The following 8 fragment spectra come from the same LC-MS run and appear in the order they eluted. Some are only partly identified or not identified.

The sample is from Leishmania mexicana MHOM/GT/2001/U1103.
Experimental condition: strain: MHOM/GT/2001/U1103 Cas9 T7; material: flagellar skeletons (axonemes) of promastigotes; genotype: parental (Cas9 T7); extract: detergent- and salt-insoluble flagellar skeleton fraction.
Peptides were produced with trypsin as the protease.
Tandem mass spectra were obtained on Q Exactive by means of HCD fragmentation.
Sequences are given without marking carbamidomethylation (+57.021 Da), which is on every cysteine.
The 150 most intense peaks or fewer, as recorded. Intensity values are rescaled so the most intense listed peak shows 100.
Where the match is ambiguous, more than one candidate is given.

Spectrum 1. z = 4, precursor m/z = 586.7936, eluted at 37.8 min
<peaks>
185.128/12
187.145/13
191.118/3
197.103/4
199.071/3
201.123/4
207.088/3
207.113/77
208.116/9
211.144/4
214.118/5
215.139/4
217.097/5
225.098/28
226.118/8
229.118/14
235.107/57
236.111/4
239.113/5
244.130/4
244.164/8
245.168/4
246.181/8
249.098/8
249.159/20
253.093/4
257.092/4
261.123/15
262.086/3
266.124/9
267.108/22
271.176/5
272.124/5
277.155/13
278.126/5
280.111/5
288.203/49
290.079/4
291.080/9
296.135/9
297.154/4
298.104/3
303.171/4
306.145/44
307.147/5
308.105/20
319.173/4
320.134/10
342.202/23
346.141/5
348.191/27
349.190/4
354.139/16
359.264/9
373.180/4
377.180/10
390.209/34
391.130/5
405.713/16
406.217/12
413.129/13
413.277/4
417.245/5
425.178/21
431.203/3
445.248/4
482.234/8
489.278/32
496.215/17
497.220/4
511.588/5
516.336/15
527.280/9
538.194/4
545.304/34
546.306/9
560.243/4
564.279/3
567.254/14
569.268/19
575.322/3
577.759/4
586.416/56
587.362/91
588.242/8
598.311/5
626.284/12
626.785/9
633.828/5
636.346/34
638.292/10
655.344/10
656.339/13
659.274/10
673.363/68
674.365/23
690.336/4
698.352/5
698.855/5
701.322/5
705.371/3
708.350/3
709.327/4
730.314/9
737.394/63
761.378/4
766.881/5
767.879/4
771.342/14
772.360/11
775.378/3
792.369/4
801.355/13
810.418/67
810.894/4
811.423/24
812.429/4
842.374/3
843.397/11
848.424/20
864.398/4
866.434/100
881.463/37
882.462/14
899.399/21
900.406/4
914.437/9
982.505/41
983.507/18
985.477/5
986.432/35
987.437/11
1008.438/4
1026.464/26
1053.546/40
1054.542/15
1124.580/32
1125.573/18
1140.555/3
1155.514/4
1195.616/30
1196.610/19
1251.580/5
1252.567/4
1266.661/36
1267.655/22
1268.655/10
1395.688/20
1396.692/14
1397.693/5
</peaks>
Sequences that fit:
#1 AAYALYASHEAAAATAHQQELR via the M+1 peak (98%)
Chemical formula: C102H155N31O33 | Calculated monoisotopic mass: 2342.1404 Da | Intensity explained: 41% | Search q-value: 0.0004
Labelled peaks:
* 673.363 = y5
* 810.418 = y6
* 288.203 = y2
* 306.145 = b3
* 982.505 = y8
* 1053.546 = y9
* 881.463 = y7
* 1266.661 = y12
* 545.304 = y4
* 1124.580 = y10
* 1195.616 = y11
* 348.191 = int. YAL
* 811.423 = y6 13C
* 674.365 = y5 13C
* 1267.655 = y12 13C
* 425.178 = int. ASHE
* 1395.688 = y13
* 1196.610 = y11 13C
* 983.507 = y8 13C
* 1125.573 = y10 13C
* 354.139 = int. SHE
* 405.713 = y6++
* 1054.542 = y9 13C
* 882.462 = y7 13C
* 1396.692 = y13 13C
* 406.217 = y6++ 13C
* 655.344 = y5-H2O
* 1268.655 = y12 13C2
* 377.180 = b4
* 546.306 = y4 13C
* 296.135 = int. ASH
* 527.280 = y9++
* 226.118 = int. AAT-H2O
* 698.855 = y13++ 13C
* 417.245 = y3
* 214.118 = int. AAA
* 307.147 = b3 13C
* 633.828 = y12++
* 698.352 = y13++
* 271.176 = y2-NH3
* 272.124 = int. EAA
* 511.588 = y14+++
* 766.881 = y14++
* 1397.693 = y13 13C2
* 278.126 = int. ASH-H2O
* 598.311 = y11++
* 244.130 = int. AAT
* 812.429 = y6 13C2
* 349.190 = int. YAL 13C
* 564.279 = y16+++

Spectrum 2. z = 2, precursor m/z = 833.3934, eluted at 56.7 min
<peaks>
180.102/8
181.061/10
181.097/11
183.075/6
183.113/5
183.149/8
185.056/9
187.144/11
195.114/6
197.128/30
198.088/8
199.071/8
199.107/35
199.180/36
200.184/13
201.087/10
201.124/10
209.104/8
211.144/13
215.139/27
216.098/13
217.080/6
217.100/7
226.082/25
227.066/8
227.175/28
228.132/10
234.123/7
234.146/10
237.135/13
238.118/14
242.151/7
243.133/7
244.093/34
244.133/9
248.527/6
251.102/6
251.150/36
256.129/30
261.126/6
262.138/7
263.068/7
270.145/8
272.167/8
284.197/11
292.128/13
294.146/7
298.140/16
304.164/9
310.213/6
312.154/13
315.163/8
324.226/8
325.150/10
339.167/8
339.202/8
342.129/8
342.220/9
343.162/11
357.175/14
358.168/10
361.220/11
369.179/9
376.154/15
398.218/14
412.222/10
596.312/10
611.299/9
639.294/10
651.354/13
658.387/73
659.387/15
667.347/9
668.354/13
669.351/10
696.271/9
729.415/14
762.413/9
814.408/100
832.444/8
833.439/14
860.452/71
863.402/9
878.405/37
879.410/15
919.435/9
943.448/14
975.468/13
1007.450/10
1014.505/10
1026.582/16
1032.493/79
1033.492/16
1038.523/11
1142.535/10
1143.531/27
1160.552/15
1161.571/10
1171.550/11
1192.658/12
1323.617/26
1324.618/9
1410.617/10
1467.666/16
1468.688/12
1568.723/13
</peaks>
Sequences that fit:
#1 PTGSYQGDSDLQLER (99%)
Chemical formula: C69H108N20O28 | Calculated monoisotopic mass: 1664.7642 Da | Intensity explained: 33% | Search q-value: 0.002
Labelled peaks:
* 1032.493 = y9
* 658.387 = y5
* 860.452 = y7
* 199.107 = b2
* 256.129 = b3
* 1143.531 = y10-NH3
* 1323.617 = y11
* 1033.492 = y9 13C
* 1467.666 = y13
* 1160.552 = y10
* 659.387 = y5 13C
* 238.118 = b3-H2O
* 357.175 = int. DLQ
* 975.468 = y8
* 1568.723 = y14
* 181.097 = b2-H2O
* 343.162 = b4
* 1142.535 = y10-H2O
* 325.150 = b4-H2O
* 228.132 = a3
* 1324.618 = y11 13C
* 304.164 = y2
* 315.163 = a4

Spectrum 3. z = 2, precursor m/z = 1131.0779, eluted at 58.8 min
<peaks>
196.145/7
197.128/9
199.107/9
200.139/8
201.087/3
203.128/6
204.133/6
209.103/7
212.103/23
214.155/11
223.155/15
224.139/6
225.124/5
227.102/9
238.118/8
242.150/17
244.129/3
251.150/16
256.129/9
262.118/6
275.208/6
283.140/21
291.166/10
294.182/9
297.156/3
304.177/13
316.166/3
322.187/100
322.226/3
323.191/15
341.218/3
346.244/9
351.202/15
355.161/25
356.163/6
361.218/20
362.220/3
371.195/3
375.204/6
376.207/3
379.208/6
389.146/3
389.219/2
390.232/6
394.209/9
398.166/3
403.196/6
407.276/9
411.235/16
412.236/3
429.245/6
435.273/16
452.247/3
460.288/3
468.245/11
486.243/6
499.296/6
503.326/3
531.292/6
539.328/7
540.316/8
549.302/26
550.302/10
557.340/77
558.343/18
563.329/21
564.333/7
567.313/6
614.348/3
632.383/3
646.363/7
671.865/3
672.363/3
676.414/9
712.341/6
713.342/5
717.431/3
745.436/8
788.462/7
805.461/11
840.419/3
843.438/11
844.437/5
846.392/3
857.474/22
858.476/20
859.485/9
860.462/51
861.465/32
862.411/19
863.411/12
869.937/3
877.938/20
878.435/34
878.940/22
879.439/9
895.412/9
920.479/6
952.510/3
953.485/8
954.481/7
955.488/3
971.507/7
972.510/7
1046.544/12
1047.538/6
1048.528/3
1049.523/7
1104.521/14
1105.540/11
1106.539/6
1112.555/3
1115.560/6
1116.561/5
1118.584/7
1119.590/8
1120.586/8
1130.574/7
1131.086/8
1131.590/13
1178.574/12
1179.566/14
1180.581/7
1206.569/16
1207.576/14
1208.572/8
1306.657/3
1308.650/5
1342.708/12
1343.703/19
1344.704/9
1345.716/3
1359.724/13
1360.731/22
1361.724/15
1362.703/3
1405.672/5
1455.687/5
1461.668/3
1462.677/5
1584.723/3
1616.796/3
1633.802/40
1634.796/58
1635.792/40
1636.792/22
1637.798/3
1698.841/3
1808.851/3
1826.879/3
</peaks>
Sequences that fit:
#1 LAHIQLEFCVETFDPNAKK via the M+1 peak (99%)
Chemical formula: C102H158N26O30S | Calculated monoisotopic mass: 2259.1358 Da | Intensity explained: 27% | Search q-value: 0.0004
Labelled peaks:
* 322.187 = b3
* 557.340 = y5
* 563.329 = b5
* 283.140 = int. PNA
* 558.343 = y5 13C
* 435.273 = b4
* 411.235 = int. PNAK
* 323.191 = b3 13C
* 304.177 = b3-H2O
* 1131.590 = parent++ 13C2
* 805.461 = b7
* 346.244 = y3
* 676.414 = b6
* 407.276 = a4
* 1131.086 = parent++ 13C
* 540.316 = y5-NH3
* 1130.574 = parent++
* 564.333 = b5 13C
* 1049.523 = y9
* 275.208 = y2
* 379.208 = int. HIQ
* 920.479 = y8
* 1455.687 = y12
* 840.419 = y14-H2O++
* 1112.555 = b9
* 1048.528 = b18-H2O++
* 371.195 = int. QLE
* 460.288 = y4
* 1808.851 = y15-NH3
* 952.510 = b8
* 1584.723 = y13
* 389.146 = int. CVE
* 412.236 = int. PNAK 13C
* 398.166 = int. DPNA

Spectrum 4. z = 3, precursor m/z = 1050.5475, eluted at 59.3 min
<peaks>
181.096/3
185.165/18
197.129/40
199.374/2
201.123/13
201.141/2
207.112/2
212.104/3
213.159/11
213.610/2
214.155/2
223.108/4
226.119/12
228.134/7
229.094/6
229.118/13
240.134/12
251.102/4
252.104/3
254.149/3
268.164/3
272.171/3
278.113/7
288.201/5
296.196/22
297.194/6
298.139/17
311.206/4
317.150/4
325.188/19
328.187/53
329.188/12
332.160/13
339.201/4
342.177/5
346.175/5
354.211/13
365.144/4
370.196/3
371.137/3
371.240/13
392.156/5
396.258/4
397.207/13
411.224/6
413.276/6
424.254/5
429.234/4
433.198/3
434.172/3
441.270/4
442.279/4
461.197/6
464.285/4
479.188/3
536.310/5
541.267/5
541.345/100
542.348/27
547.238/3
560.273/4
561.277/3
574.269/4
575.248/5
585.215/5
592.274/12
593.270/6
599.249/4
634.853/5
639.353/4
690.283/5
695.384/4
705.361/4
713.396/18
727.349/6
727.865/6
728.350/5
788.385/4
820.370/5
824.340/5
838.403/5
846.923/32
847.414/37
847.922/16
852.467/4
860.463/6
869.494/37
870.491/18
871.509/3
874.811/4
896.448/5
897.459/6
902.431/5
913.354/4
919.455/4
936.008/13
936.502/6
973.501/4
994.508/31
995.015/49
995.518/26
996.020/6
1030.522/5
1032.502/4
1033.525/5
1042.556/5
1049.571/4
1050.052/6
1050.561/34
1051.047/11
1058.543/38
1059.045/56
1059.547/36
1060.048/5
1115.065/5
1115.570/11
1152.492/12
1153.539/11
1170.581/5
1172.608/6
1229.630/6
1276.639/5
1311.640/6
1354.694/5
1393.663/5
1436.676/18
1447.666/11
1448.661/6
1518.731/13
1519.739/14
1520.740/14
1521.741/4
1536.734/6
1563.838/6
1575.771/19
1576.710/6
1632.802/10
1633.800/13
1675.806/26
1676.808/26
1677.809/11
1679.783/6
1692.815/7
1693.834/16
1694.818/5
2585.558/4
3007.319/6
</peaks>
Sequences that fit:
#1 VLDLSYNNIGAPVVPAAPGEEGDRGDVAPVR via the M+2 peak (75%)
#2 VLDLSYNN(+0.98)IGAPVVPAAPGEEGDRGDVAPVR via the M+1 peak (10%)
#3 none of these (15%)
The extra dalton could be deamidation or an isotope peak.
Labelled peaks (best match):
* 541.345 = y5
* 1059.045 = y22++ 13C
* 328.187 = b3
* 995.015 = y20++ 13C
* 1058.543 = y22++
* 869.494 = y8
* 1059.547 = y22++ 13C2
* 846.923 = y17++
* 994.508 = y20++
* 542.348 = y5 13C
* 995.518 = y20++ 13C2
* 1675.806 = y17-NH3
* 1676.808 = y17-NH3 13C
* 296.196 = int. PVV
* 325.188 = int. GAPV
* 870.491 = y8 13C
* 713.396 = y7
* 1436.676 = y14-NH3
* 185.165 = a2
* 354.211 = y3-NH3
* 371.240 = y3
* 240.134 = int. PAA
* 226.119 = int. GAP
* 329.188 = b3 13C
* 1153.539 = y11-NH3
* 1677.809 = y17-NH3 13C2
* 1115.570 = y23++ 13C
* 213.159 = b2
* 1692.815 = y17
* 727.349 = y14++
* 996.020 = y20++ 13C3
* 413.276 = a4
* 342.177 = int. NNI
* 392.156 = int. YNN
* 1060.048 = y22++ 13C3
* 838.403 = y17-NH3++
* 1115.065 = y23++
* 585.215 = int. PGEEGD
* 1170.581 = y11
* 896.448 = y18++
* 902.431 = b8-NH3
* 852.467 = y8-NH3
* 639.353 = y6-NH3
* 429.234 = int. LDLS
* 464.285 = int. PVVPA
* 919.455 = b8
* 441.270 = b4
* 339.201 = int. IGAP
* 695.384 = y7-H2O
* 365.144 = int. SYN
* 788.385 = b7-NH3
* 479.188 = int. SYNN
* 268.164 = int. APV

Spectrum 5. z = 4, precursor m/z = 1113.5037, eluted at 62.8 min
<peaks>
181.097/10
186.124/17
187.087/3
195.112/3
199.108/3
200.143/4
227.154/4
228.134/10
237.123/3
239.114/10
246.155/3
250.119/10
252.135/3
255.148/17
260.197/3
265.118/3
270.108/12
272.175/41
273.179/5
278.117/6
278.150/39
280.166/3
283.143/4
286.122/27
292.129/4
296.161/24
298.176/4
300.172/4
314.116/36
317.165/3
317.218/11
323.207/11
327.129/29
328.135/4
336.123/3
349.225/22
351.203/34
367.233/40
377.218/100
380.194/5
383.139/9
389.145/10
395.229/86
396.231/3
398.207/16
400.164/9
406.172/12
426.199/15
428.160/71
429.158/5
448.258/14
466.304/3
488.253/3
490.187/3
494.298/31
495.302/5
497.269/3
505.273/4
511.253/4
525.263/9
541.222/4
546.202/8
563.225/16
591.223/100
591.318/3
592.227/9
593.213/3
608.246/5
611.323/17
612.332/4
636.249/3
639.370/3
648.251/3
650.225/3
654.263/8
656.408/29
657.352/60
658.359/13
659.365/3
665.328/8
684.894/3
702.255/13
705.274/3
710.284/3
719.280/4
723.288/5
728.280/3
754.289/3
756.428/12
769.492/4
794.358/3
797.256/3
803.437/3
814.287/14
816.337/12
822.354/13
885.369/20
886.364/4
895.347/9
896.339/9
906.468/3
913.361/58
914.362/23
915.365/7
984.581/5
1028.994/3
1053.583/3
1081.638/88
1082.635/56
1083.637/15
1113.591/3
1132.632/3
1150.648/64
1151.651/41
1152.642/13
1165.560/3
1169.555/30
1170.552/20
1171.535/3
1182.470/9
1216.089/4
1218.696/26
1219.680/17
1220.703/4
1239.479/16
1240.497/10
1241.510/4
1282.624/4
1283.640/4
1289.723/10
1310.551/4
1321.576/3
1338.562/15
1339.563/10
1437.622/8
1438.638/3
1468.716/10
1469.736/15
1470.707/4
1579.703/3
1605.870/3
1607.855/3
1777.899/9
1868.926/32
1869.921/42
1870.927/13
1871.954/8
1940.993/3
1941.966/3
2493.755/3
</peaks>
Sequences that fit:
#1 HTWNDCVPGDGVVGTYTCTSWDYGDTSQAHPSQLPLSLAR via the M+2 peak (90%)
Chemical formula: C192H282N54O65S2 | Calculated monoisotopic mass: 4447.9862 Da | Intensity explained: 23% | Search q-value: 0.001
Labelled peaks:
* 1081.638 = y10
* 913.361 = b7
* 1082.635 = y10 13C
* 656.408 = y6
* 1218.696 = y11
* 914.362 = b7 13C
* 885.369 = a7
* 1239.479 = b11
* 1083.637 = y10 13C2
* 1338.562 = b12
* 814.287 = b6
* 1339.563 = b12 13C
* 1289.723 = y12
* 239.114 = b2
* 1182.470 = b10
* 895.347 = b7-H2O
* 1777.899 = y17
* 896.339 = b7-NH3
* 654.263 = b5
* 1437.622 = b13
* 915.365 = b7 13C2
* 984.581 = y9
* 769.492 = y7
* 886.364 = a7 13C
* 1310.551 = a12
* 1605.870 = y15
* 1940.993 = y18
* 636.249 = b5-H2O
* 803.437 = y15++
* 246.155 = y2

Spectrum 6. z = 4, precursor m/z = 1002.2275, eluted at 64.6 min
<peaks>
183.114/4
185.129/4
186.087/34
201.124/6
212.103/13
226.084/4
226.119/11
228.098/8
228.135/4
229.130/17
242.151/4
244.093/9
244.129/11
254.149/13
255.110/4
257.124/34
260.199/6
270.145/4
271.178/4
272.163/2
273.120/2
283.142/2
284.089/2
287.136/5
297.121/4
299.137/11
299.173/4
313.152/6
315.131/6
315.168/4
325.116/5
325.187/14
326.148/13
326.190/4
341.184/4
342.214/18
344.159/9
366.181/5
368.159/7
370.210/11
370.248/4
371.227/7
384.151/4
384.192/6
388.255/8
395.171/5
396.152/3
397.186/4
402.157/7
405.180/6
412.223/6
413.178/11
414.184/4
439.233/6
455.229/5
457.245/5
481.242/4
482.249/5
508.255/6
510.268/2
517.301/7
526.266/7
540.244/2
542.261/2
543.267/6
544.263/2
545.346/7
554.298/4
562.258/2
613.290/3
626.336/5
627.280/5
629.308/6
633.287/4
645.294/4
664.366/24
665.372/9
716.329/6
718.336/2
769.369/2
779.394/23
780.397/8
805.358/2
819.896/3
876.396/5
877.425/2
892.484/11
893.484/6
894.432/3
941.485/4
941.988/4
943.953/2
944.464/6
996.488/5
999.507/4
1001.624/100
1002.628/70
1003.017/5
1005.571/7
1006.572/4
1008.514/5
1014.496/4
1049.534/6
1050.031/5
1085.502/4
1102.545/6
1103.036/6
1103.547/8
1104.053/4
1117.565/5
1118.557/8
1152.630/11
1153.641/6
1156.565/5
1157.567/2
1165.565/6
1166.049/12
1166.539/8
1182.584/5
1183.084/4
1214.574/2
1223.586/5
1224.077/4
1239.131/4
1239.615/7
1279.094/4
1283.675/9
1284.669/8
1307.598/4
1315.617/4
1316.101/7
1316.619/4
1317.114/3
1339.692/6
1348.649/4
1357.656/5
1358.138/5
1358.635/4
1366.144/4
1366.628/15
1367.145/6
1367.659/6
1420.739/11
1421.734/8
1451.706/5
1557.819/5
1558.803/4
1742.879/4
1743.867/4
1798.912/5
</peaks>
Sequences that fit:
#1 GGAALSSSASAATAAVTGQDGEESNAANHHMFLIDFEQLK via the M+2 peak (45%)
#2 GGAALSSSASAATAAVTGQDGEESN(+0.98)AANHHMFLIDFEQLK via the M+1 peak (35%)
#3 none of these (20%)
The extra dalton could be deamidation or an isotope peak.
Labelled peaks (best match):
* 257.124 = b4
* 186.087 = b3
* 664.366 = y5
* 779.394 = y6
* 342.214 = a5
* 229.130 = a4
* 254.149 = int. ALS-H2O
* 1152.630 = y9
* 370.210 = b5
* 892.484 = y7
* 244.129 = int. AAT
* 226.119 = int. AAT-H2O
* 1420.739 = y11
* 1283.675 = y10
* 344.159 = int. SNAA
* 665.372 = y5 13C
* 780.397 = y6 13C
* 388.255 = y3
* 1284.669 = y10 13C
* 1421.734 = y11 13C
* 526.266 = b7-H2O
* 517.301 = y4
* 371.227 = y3-NH3
* 1005.571 = y8
* 1165.565 = y20++
* 1153.641 = y9 13C
* 893.484 = y7 13C
* 405.180 = int. FEQ
* 260.199 = y2
* 439.233 = b6-H2O
* 1557.819 = y12
* 457.245 = b6
* 1156.565 = b15-H2O
* 287.136 = int. TGQ
* 255.110 = int. SNA-H2O
* 1742.879 = y14
* 1315.617 = y23++
* 1006.572 = y8 13C
* 242.151 = int. AAV
* 1085.502 = b14-H2O
* 315.168 = int. AATA
* 1014.496 = b13-H2O
* 370.248 = y3-H2O
* 1366.144 = y24++
* 613.290 = b8-H2O
* 1157.567 = b15-H2O 13C
* 272.163 = int. ALS
* 273.120 = int. SNA
* 877.425 = y23+++
* 1214.574 = y21-NH3++

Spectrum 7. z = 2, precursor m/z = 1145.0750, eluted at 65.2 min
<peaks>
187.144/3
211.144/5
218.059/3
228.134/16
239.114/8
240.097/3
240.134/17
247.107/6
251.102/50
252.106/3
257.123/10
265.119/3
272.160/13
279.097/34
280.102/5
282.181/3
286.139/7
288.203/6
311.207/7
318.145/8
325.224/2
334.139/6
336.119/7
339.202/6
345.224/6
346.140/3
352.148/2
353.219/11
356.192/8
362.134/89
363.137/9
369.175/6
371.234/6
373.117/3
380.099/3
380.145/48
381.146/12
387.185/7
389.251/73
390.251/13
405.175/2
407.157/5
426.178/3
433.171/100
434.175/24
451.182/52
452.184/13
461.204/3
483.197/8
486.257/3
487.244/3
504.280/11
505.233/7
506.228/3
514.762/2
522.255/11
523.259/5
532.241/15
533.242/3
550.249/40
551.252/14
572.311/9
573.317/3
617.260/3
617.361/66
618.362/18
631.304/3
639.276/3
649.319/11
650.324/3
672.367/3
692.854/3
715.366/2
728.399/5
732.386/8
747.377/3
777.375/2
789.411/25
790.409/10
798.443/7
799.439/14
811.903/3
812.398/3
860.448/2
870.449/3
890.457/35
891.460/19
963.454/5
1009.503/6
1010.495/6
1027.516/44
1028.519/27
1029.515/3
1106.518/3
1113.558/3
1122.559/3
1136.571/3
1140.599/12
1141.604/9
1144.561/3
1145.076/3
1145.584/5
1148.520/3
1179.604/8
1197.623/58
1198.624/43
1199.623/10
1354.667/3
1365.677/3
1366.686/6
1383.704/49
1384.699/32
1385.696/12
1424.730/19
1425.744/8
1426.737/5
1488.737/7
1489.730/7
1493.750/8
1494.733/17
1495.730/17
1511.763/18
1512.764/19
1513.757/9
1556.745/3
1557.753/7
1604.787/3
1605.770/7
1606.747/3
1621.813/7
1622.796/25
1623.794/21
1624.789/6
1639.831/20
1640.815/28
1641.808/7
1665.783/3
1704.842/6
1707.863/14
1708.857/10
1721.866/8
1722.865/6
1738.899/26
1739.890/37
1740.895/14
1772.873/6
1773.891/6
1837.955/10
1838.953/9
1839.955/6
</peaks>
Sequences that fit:
#1 DYTAVVQQWGLHTGDIDTLR via the M+1 peak (99%)
Chemical formula: C101H154N28O33 | Calculated monoisotopic mass: 2287.1233 Da | Intensity explained: 81% | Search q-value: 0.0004
Labelled peaks:
* 433.171 = b4-H2O
* 362.134 = b3-H2O
* 389.251 = y3
* 617.361 = y5
* 1197.623 = y11
* 451.182 = b4
* 251.102 = a2
* 1383.704 = y12
* 380.145 = b3
* 1027.516 = y9
* 1198.624 = y11 13C
* 550.249 = b5
* 1739.890 = y15 13C
* 890.457 = y8
* 279.097 = b2
* 1384.699 = y12 13C
* 1028.519 = y9 13C
* 1738.899 = y15
* 789.411 = y7
* 1622.796 = y14-NH3
* 434.175 = b4-H2O 13C
* 1623.794 = y14-NH3 13C
* 1639.831 = y14
* 1512.764 = y13 13C
* 891.460 = y8 13C
* 1511.763 = y13
* 618.362 = y5 13C
* 1495.730 = y13-NH3 13C
* 1494.733 = y13-NH3
* 228.134 = int. VQ
* 532.241 = b5-H2O
* 551.252 = b5 13C
* 1740.895 = y15 13C2
* 452.184 = b4 13C
* 390.251 = y3 13C
* 272.160 = int. TAV
* 381.146 = b3 13C
* 1385.696 = y12 13C2
* 1140.599 = y10
* 522.255 = a5
* 649.319 = b6
* 504.280 = y4
* 1837.955 = y16
* 790.409 = y7 13C
* 257.123 = int. QQ
* 1199.623 = y11 13C2
* 363.137 = b3-H2O 13C
* 1141.604 = y10 13C
* 1838.953 = y16 13C
* 1513.757 = y13 13C2
* 356.192 = int. VQQ
* 732.386 = y6
* 1179.604 = y11-H2O
* 239.114 = int. HT
* 1721.866 = y15-NH3
* 1493.750 = y13-H2O
* 1621.813 = y14-H2O
* 387.185 = int. TGDI
* 286.139 = int. GDI
* 1557.753 = b14 13C
* 1624.789 = y14-NH3 13C2
* 1839.955 = y16 13C2
* 247.107 = int. YT-H2O
* 288.203 = y2
* 1010.495 = y9-NH3
* 1009.503 = y9-H2O
* 1366.686 = y12-NH3
* 1722.865 = y15-NH3 13C
* 280.102 = b2 13C
* 523.259 = a5 13C
* 533.242 = b5-H2O 13C
* 265.119 = int. YT
* 1144.561 = parent++
* 650.324 = b6 13C
* 252.106 = a2 13C
* 1556.745 = b14
* 631.304 = b6-H2O
* 747.377 = y13-H2O++
* 811.903 = y14-NH3++
* 1029.515 = y9 13C2
* 1365.677 = y12-H2O
* 812.398 = y14-NH3++ 13C
* 352.148 = a3
* 777.375 = b7
* 715.366 = y6-NH3

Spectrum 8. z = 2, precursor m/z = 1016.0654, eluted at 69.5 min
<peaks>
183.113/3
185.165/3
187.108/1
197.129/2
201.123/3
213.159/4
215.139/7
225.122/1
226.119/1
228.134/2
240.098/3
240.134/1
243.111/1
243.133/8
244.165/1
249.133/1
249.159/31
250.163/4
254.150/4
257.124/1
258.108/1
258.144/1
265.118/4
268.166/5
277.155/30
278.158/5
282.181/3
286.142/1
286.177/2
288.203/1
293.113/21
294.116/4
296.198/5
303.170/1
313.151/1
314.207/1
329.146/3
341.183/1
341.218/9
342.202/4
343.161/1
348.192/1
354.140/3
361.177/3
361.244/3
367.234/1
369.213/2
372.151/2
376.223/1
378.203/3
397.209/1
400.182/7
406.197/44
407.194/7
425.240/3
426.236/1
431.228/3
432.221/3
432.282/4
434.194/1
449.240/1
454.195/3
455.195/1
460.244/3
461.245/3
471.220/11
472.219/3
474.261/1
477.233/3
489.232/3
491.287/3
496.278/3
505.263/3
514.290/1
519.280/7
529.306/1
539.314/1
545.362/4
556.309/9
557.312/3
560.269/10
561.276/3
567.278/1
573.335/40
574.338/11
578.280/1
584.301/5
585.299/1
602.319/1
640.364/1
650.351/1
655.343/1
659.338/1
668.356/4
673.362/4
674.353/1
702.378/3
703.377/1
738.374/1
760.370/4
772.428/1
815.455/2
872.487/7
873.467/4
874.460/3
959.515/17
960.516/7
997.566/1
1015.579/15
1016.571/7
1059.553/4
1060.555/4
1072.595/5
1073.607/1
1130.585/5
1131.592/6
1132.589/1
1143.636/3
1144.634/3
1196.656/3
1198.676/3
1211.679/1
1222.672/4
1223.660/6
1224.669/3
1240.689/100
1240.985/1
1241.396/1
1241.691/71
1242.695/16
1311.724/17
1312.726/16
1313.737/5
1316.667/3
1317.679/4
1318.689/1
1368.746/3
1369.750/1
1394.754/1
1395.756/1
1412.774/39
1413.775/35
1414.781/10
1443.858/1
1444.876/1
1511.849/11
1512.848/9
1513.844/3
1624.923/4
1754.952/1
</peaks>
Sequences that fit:
#1 LYELVTAPAISGLEPSTLR via the M+1 peak (99%)
Chemical formula: C92H152N22O29 | Calculated monoisotopic mass: 2029.1096 Da | Intensity explained: 74% | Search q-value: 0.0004
Labelled peaks:
* 1240.689 = y12
* 1241.691 = y12 13C
* 406.197 = b3
* 573.335 = y5
* 1412.774 = y14
* 1413.775 = y14 13C
* 249.159 = a2
* 277.155 = b2
* 293.113 = int. YE
* 1311.724 = y13
* 959.515 = y9
* 1242.695 = y12 13C2
* 1312.726 = y13 13C
* 1511.849 = y15
* 574.338 = y5 13C
* 1414.781 = y14 13C2
* 1512.848 = y15 13C
* 556.309 = y5-NH3
* 243.133 = int. EL
* 519.280 = b4
* 872.487 = y8
* 215.139 = int. TL
* 960.516 = y9 13C
* 1223.660 = y12-NH3
* 1072.595 = y10
* 1313.737 = y13 13C2
* 296.198 = int. LVT-H2O
* 278.158 = b2 13C
* 213.159 = int. LV
* 1222.672 = y12-H2O
* 342.202 = int. ELV
* 250.163 = a2 13C
* 1624.923 = y16
* 265.118 = int. YE-CO
* 294.116 = int. YE 13C
* 1513.844 = y15 13C2
* 1143.636 = y11
* 1224.669 = y12-NH3 13C
* 378.203 = a3
* 702.378 = y6
* 491.287 = a4
* 282.181 = int. PAI
* 185.165 = int. LV-CO
* 557.312 = y5-NH3 13C
* 201.123 = int. VT
* 183.113 = int. VT-H2O
* 1144.634 = y11 13C
* 505.263 = int. YELV
* 369.213 = int. VTAP
* 815.455 = y7
* 197.129 = int. TL-H2O
* 314.207 = int. LVT
* 397.209 = int. GLEP
* 1073.607 = y10 13C
* 1395.756 = y14-NH3
* 288.203 = y2
* 772.428 = b7-H2O
* 703.377 = y6 13C
* 225.122 = int. EL-H2O
* 1394.754 = y14-H2O
* 240.134 = int. APA
* 426.236 = int. PAISG
* 286.142 = int. PST
* 341.183 = int. TAPA
* 258.144 = int. ISG